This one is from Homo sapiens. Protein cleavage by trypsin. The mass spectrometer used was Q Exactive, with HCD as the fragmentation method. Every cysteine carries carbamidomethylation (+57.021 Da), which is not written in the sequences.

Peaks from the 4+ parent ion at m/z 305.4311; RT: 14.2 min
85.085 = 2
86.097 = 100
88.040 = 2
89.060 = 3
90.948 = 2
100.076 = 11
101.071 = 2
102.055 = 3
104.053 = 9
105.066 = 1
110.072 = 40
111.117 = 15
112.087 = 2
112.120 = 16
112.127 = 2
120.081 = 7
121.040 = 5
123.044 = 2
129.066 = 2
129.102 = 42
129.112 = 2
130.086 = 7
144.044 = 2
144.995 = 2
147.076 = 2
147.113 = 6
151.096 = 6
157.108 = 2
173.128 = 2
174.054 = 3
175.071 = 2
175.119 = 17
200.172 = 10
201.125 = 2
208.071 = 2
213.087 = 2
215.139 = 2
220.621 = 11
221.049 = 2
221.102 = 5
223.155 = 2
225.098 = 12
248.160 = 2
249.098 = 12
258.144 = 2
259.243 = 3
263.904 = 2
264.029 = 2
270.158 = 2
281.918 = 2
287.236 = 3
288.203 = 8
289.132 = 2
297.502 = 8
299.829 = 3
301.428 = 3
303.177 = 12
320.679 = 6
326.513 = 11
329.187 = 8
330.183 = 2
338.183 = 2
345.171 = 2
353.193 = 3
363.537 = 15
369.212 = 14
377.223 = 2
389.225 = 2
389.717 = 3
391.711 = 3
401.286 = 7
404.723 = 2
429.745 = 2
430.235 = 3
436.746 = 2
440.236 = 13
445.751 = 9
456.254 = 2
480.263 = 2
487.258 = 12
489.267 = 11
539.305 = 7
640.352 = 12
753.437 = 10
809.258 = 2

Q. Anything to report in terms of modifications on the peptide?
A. Modifications to report: none.

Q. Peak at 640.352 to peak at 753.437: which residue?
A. The gap comes to 113.085. The residue that fits is leucine or isoleucine (L/I), residue mass 113.084.

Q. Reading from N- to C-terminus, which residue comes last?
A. Arginine, symbol R.

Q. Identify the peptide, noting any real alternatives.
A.
- IKSHLTVHQR (0.99)

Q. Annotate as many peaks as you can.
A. 86.10 imm. L/I; 110.07 imm. H; 175.12 y1+; 369.21 y9+++; 440.24 y3+; 225.10 internal-SH; 303.18 y2+; 640.35 y5+; 489.27 y8++; 220.62 y3++; 326.51 y8+++; 753.44 y6+; 445.75 y7++; 297.50 y7+++; 539.31 y4+; 320.68 y5++; 353.19 internal-KSH; 173.13 internal-TV-CO; 101.07 imm. Q; 377.22 y6++; 112.09 imm. R-NH3; 338.18 internal-SHL; 215.14 internal-LT; 270.16 y4++; 157.11 y1-H2O+; 436.75 y7-H2O++; 129.11 imm. R; 480.26 y8-H2O++; 201.13 internal-TV